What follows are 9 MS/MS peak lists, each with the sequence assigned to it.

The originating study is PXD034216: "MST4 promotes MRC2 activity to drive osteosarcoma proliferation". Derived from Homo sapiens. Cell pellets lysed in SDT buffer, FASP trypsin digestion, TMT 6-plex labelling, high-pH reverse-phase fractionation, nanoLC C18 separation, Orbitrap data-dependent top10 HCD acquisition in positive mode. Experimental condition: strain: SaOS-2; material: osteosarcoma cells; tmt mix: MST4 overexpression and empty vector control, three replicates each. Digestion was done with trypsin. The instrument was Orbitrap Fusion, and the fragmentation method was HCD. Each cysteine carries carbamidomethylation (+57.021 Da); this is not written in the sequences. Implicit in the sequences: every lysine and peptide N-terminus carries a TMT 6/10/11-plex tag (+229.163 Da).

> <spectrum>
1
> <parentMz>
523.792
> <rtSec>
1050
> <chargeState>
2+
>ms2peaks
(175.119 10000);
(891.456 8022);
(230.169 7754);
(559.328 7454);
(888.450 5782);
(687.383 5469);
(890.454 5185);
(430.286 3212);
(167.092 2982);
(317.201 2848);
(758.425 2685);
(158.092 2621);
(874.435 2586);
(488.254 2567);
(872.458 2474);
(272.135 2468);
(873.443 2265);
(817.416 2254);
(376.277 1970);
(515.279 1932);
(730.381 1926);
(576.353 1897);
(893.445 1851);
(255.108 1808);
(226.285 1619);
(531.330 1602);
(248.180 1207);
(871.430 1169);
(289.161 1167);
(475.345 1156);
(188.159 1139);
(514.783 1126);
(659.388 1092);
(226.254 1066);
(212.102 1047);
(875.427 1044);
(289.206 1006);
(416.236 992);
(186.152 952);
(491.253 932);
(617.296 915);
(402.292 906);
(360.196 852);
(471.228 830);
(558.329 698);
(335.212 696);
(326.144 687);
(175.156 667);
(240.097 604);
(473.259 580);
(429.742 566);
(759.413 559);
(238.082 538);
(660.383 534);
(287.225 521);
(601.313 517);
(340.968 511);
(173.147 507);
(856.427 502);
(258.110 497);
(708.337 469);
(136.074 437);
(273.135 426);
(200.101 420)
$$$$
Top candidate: SLEQANR (prob. 0.99)
Formula: C40[13C]4H76N13[15N]O15
Explained intensity: 52%
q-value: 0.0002
Residues the ladder does not order: none
Marked peaks:
ion	m/z
y(1)	175.119
y(2)	289.161
y(3)	360.196
y(4)	488.254
y(5)	617.296
y(6)	730.381
b(1)	317.201
b(2)	430.286
b(3)	559.328
b(4)	687.383
b(5)	758.425
b(6)	872.458
y(1)-NH3	158.092
y(2)-NH3	272.135
y(4)-NH3	471.228
a(1)	289.206
a(2)	402.292
a(3)	531.330
a(4)	659.388
precursor-H2O 2+	514.783
precursor-NH3 2+	515.279
int QA	200.101
int EQ-H2O	240.097
int EQ	258.110
whole tag	230.169

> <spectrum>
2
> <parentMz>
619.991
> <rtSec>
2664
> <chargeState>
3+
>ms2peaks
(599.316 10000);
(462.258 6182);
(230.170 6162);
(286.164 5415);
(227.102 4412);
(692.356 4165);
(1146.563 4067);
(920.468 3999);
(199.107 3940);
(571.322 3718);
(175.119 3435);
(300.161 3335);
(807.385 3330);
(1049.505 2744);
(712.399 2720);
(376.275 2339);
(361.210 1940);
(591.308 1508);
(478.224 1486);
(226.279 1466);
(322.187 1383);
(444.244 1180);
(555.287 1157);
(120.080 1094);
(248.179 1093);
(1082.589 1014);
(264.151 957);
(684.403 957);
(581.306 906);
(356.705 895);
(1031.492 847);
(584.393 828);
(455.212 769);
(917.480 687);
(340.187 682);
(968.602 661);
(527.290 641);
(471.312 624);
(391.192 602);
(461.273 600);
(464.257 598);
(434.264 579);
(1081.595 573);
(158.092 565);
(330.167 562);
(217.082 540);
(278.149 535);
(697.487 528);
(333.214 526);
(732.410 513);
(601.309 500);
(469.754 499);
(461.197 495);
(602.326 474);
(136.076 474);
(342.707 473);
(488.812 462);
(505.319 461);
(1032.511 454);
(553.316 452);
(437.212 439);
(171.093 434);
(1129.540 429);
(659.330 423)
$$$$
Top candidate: MTHLPELDTLSSER (prob. 0.99)
Formula: C76[13C]4H133N20[15N]O27S
Explained intensity: 74%
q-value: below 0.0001
Residues the ladder does not order: S12-E13
Marked peaks:
ion	m/z
y(1)	175.119
y(3)	391.192
y(4)	478.224
y(5)	591.308
y(6)	692.356
y(7)	807.385
y(8)	920.468
y(9)	1049.505
y(10)	1146.563
b(1)	361.210
b(2)	462.258
b(3)	599.316
b(3) 2+	300.161
b(4)	712.399
b(4) 2+	356.705
b(6) 2+	469.754
y(1)-NH3	158.092
y(4)-NH3	461.197
y(9)-H2O	1031.492
y(10)-NH3	1129.540
b(2)-H2O	444.244
b(3)-H2O	581.306
a(1)	333.214
a(2)	434.264
a(3)	571.322
a(4)	684.403
int PE-CO	199.107
int DT	217.082
int PE	227.102
int LDT	330.167
int LPE	340.187
int PELD	455.212
whole tag	230.170

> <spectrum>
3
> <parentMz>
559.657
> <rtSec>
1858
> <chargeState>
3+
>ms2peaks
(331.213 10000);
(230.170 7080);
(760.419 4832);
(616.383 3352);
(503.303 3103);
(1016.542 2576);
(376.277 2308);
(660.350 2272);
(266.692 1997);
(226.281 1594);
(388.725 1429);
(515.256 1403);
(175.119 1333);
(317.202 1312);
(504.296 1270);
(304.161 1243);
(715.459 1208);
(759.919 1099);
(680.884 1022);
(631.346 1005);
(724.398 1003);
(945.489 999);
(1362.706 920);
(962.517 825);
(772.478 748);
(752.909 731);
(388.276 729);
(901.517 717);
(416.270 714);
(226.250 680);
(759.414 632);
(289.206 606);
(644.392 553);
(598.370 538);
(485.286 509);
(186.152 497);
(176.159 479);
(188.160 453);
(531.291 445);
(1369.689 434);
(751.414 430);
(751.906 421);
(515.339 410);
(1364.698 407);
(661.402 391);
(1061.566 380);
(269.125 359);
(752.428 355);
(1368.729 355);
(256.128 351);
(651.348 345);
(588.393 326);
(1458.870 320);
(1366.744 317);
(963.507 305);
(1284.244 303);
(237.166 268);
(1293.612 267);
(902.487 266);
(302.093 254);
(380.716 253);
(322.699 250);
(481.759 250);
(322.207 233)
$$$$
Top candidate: SVSLVGEDERK (prob. 0.99)
Formula: C66[13C]8H127N17[15N]2O24
Explained intensity: 64%
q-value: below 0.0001
Residues the ladder does not order: none
Marked peaks:
ion	m/z
y(1)	376.277
y(2) 2+	266.692
y(3) 2+	331.213
y(4) 2+	388.725
y(6)	962.517
y(6) 2+	481.759
y(7)	1061.566
y(7) 2+	531.291
y(9) 2+	631.346
y(10) 2+	680.884
b(1)	317.202
b(2)	416.270
b(3)	503.303
b(4)	616.383
b(5)	715.459
b(6)	772.478
b(7)	901.517
b(8)	1016.542
b(10) 2+	651.348
y(3)-NH3	644.392
y(3)-H2O 2+	322.207
y(3)-NH3 2+	322.699
y(4)-NH3	759.414
y(6)-NH3	945.489
b(3)-H2O	485.286
b(4)-H2O	598.370
a(1)	289.206
a(2)	388.276
a(4)	588.393
whole tag	230.170

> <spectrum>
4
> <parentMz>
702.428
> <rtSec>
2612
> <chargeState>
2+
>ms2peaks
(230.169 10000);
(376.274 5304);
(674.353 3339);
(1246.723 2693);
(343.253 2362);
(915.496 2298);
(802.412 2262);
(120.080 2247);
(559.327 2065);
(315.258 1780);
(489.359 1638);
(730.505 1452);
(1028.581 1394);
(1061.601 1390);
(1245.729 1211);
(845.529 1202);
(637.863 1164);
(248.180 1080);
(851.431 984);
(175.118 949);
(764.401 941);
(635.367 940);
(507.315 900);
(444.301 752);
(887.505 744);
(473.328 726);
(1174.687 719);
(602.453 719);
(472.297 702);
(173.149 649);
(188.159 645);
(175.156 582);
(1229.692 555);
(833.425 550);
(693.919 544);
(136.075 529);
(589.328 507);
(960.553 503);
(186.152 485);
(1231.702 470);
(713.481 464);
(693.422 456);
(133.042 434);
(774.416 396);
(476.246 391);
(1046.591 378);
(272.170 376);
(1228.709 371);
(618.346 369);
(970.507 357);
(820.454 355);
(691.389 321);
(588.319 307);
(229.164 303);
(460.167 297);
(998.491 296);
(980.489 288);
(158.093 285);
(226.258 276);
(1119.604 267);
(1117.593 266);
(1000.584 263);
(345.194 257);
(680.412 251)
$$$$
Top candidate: LTDDQLIK (prob. 0.99)
Formula: C57[13C]8H112N12[15N]2O19
Explained intensity: 60%
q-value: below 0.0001
Residues the ladder does not order: none
Marked peaks:
ion	m/z
y(1)	376.274
y(2)	489.359
y(4)	730.505
y(5)	845.529
y(6)	960.553
y(7)	1061.601
b(1)	343.253
b(2)	444.301
b(3)	559.327
b(4)	674.353
b(5)	802.412
b(6)	915.496
b(7)	1028.581
y(4)-NH3	713.481
a(1)	315.258
a(5)	774.416
a(6)	887.505
a(7)	1000.584
precursor-H2O 2+	693.422
precursor-NH3 2+	693.919
int TDDQ	460.167
whole tag	230.169

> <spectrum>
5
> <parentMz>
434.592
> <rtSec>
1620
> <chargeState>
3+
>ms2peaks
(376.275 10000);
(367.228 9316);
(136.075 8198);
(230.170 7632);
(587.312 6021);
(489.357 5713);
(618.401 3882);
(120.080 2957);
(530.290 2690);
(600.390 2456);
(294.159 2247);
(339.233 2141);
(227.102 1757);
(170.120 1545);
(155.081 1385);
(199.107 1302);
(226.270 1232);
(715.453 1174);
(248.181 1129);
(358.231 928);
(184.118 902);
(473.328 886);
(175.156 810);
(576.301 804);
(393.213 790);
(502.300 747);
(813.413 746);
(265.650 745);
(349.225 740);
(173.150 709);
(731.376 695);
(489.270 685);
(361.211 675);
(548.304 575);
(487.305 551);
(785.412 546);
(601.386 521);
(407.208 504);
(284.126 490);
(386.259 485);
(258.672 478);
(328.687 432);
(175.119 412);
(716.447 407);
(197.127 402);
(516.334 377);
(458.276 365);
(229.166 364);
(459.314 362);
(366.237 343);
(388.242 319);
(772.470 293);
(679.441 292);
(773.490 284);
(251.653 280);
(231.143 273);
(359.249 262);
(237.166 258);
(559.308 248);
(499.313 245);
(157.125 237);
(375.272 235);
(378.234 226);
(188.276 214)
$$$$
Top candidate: HYGPEIK (prob. 0.99)
Formula: C55[13C]8H98N12[15N]2O15
Explained intensity: 77%
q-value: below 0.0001
Residues the ladder does not order: none
Marked peaks:
ion	m/z
y(1)	376.275
y(2)	489.357
y(3)	618.401
y(4)	715.453
y(4) 2+	358.231
y(5)	772.470
b(1)	367.228
b(1) 2+	184.118
b(2)	530.290
b(2) 2+	265.650
b(3)	587.312
b(3) 2+	294.159
b(5)	813.413
b(5) 2+	407.208
y(1)-NH3	359.249
y(3)-H2O	600.390
y(4)-H2O 2+	349.225
a(1)	339.233
a(2)	502.300
a(5)	785.412
int GP	155.081
int PE-CO	199.107
int PE	227.102
int GPE	284.126
imm. Y	136.075
whole tag	230.170

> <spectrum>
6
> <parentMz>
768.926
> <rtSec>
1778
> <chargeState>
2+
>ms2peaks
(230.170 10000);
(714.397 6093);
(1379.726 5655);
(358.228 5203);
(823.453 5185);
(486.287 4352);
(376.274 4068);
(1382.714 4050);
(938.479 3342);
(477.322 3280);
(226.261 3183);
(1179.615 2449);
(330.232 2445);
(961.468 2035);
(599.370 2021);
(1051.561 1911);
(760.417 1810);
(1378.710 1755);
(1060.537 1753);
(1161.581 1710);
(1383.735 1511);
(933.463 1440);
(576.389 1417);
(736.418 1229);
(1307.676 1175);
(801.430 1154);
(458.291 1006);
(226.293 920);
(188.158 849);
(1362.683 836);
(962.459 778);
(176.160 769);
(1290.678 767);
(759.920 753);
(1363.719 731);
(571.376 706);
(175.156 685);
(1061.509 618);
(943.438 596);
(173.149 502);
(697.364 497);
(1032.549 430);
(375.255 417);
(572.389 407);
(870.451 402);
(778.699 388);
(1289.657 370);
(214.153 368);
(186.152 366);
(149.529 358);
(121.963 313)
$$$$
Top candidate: QQLDSCVTK (prob. 0.99)
Formula: C59[13C]8H115N15[15N]2O21S
Explained intensity: 70%
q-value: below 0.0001
Residues the ladder does not order: none
Marked peaks:
ion	m/z
y(1)	376.274
y(2)	477.322
y(3)	576.389
y(4)	736.418
y(5)	823.453
y(6)	938.479
y(7)	1051.561
y(8)	1179.615
b(1)	358.228
b(2)	486.287
b(3)	599.370
b(4)	714.397
b(5)	801.430
b(6)	961.468
b(7)	1060.537
b(8)	1161.581
b(4)-NH3	697.364
b(6)-H2O	943.438
a(1)	330.232
a(2)	458.291
a(3)	571.376
a(6)	933.463
precursor-H2O 2+	759.920
precursor-NH3 2+	760.417
whole tag	230.170

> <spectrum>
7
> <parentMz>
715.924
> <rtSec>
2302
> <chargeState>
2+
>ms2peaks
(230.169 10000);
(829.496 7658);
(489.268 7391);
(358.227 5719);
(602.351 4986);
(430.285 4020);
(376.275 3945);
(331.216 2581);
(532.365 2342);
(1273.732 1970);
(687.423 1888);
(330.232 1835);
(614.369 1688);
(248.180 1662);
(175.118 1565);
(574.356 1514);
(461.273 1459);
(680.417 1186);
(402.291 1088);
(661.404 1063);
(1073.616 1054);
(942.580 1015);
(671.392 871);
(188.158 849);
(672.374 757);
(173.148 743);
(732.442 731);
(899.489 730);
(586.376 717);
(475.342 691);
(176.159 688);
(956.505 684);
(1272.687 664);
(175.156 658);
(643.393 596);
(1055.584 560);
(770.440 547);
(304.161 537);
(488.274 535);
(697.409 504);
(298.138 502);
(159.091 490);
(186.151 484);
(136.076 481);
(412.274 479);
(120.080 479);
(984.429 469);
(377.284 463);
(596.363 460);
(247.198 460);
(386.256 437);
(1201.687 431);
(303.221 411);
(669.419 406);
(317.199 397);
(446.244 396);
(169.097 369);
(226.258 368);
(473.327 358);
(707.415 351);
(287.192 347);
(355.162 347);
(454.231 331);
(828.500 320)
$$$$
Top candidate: QMLPAEGVK (prob. 0.99)
Formula: C58[13C]8H113N13[15N]2O17S
Explained intensity: 62%
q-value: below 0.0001
Residues the ladder does not order: none
Marked peaks:
ion	m/z
y(1)	376.275
y(2)	475.342
y(3)	532.365
y(4)	661.404
y(5)	732.442
y(6)	829.496
y(7)	942.580
y(8)	1073.616
b(1)	358.227
b(2)	489.268
b(3)	602.351
b(5)	770.440
b(6)	899.489
b(7)	956.505
y(4)-H2O	643.393
a(1)	330.232
a(2)	461.273
a(3)	574.356
precursor-NH3 2+	707.415
int PA	169.097
int PAE	298.138
int PAEG	355.162
int PAEGV	454.231
whole tag	230.169

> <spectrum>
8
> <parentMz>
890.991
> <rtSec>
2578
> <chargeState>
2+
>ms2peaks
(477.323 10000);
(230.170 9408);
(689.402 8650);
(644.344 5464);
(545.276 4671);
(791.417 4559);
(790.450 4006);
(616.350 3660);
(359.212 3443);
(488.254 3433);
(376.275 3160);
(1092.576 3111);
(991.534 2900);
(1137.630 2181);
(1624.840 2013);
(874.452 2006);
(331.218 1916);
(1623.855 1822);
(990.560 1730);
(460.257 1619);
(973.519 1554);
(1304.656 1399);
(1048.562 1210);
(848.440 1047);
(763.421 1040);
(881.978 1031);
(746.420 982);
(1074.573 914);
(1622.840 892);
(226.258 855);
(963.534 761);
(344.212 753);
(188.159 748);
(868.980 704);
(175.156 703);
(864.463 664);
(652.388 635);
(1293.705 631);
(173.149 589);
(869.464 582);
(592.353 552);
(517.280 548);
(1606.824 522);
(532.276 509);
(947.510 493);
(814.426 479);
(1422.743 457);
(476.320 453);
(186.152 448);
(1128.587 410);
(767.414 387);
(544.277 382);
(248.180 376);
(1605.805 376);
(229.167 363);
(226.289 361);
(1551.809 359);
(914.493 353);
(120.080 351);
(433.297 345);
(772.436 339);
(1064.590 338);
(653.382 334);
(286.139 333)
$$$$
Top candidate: EEGVFTVTPDTK (prob. 0.99)
Formula: C74[13C]8H131N15[15N]2O26
Explained intensity: 79%
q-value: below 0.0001
Residues the ladder does not order: T6-V7
Marked peaks:
ion	m/z
y(1)	376.275
y(2)	477.323
y(3)	592.353
y(4)	689.402
y(5)	790.450
y(7)	990.560
y(8)	1137.630
b(1)	359.212
b(2)	488.254
b(3)	545.276
b(4)	644.344
b(5)	791.417
b(7)	991.534
b(8)	1092.576
b(10)	1304.656
y(5)-H2O	772.436
b(6)-H2O	874.452
b(7)-H2O	973.519
b(8)-H2O	1074.573
a(1)	331.218
a(2)	460.257
a(3)	517.280
a(4)	616.350
a(5)	763.421
a(7)	963.534
precursor-H2O 2+	881.978
int EGV	286.139
imm. F	120.080
whole tag	230.170

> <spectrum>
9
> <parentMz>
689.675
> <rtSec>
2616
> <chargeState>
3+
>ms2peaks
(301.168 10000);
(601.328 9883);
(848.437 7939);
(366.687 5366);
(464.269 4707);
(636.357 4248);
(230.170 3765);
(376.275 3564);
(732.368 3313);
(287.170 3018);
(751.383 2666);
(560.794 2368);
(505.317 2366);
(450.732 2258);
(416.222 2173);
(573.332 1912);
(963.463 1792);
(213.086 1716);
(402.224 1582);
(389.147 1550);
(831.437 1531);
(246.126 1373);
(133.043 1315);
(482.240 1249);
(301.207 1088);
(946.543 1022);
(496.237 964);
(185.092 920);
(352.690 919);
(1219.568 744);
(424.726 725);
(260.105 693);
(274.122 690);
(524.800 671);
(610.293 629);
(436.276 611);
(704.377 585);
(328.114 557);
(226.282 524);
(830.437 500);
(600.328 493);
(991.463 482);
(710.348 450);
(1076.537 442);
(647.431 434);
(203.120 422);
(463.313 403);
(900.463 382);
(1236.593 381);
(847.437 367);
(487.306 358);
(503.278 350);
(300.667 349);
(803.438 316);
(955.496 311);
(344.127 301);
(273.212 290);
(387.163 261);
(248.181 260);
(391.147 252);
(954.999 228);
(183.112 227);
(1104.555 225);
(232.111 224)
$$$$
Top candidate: AYHMVCLDPDMEK (prob. 0.99)
Formula: C84[13C]8H145N19[15N]2O26S3
Explained intensity: 82%
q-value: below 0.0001
Residues the ladder does not order: none
Marked peaks:
ion	m/z
y(1)	376.275
y(2)	505.317
y(3)	636.357
y(4)	751.383
y(5)	848.437
y(5) 2+	424.726
y(6)	963.463
y(6) 2+	482.240
y(7)	1076.537
b(1)	301.207
b(2)	464.269
b(3)	601.328
b(3) 2+	301.168
b(4)	732.368
b(4) 2+	366.687
b(5)	831.437
b(5) 2+	416.222
b(6)	991.463
b(6) 2+	496.237
b(7)	1104.555
b(8)	1219.568
b(8) 2+	610.293
y(2)-H2O	487.306
a(1)	273.212
a(2)	436.276
a(3)	573.332
a(4)	704.377
a(5)	803.438
int DP-CO	185.092
int DP	213.086
int VC-CO	232.111
int CL-CO	246.126
int VC	260.105
int CL	274.122
int DPD	328.114
int PDM	344.127
int CLD	389.147
int MVC	391.147
imm. C(cam)	133.043
whole tag	230.170